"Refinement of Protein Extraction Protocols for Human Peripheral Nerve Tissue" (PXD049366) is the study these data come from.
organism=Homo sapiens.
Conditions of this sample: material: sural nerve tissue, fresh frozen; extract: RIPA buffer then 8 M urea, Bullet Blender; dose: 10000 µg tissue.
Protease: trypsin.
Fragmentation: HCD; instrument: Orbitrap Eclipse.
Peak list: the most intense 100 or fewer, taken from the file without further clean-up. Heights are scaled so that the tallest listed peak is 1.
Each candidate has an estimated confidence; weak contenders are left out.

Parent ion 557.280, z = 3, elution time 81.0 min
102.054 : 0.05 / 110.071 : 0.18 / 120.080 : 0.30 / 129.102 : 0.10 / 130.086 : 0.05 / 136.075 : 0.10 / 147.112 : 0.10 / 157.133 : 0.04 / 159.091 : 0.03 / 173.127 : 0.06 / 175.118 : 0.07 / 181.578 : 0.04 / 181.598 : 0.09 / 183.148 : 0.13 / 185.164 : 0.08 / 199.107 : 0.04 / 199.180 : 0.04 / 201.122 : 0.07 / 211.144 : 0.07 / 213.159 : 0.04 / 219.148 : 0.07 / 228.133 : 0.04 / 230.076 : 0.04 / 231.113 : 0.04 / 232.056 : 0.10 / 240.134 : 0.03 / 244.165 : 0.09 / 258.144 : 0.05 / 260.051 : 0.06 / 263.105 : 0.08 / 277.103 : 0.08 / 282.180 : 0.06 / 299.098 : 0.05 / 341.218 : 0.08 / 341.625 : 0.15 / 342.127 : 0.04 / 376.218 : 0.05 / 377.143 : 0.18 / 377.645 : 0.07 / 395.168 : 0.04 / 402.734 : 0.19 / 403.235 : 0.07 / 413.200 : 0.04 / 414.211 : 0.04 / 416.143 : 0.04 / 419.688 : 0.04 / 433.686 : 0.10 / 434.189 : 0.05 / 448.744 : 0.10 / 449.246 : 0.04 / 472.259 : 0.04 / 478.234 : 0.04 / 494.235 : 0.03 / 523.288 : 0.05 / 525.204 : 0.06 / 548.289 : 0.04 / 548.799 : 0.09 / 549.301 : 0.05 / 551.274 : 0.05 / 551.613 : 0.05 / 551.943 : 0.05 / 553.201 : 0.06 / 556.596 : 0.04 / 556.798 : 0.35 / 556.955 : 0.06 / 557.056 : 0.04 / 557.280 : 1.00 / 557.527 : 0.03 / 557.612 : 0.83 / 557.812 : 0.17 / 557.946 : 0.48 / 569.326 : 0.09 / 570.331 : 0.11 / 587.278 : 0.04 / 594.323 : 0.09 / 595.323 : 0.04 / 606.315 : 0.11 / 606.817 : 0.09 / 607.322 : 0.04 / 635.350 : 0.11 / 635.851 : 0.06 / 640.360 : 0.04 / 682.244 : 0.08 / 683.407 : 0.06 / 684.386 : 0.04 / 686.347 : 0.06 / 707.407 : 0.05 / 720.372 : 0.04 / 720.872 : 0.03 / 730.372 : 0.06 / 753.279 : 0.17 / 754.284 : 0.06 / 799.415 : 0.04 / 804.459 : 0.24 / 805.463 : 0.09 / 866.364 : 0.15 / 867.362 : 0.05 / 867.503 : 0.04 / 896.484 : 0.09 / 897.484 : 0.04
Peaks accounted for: 147.112 [y1]; 594.323 [y5]; 707.407 [y6]; 804.459 [y7]; 402.734 [y7++]; 866.364 [b8]; 129.102 [y1-H2O]; 130.086 [y1-NH3]; 551.274 [p-H2O+++]; 557.280 [p+++]; 120.080 [Imm-F]; 136.075 [Imm-Y]; 403.235 [y7++ isotope]; 551.613 [p-H2O+++ isotope]; 551.943 [p-H2O+++ 2nd isotope]; 557.612 [p+++ isotope]; 557.946 [p+++ 2nd isotope]; 595.323 [y5 isotope]; 805.463 [y7 isotope]; 867.362 [b8 isotope]
Candidate: [Acetyl]-MNYIASSGPLFKDGK 0.90
Share of listed intensity explained: 42% | Backbone bonds with an ion: 4 of 14 | Source protein: Anoctamin-3 (ANO3, Q9BYT9) | Protein positions: 147-161 | Species: Homo sapiens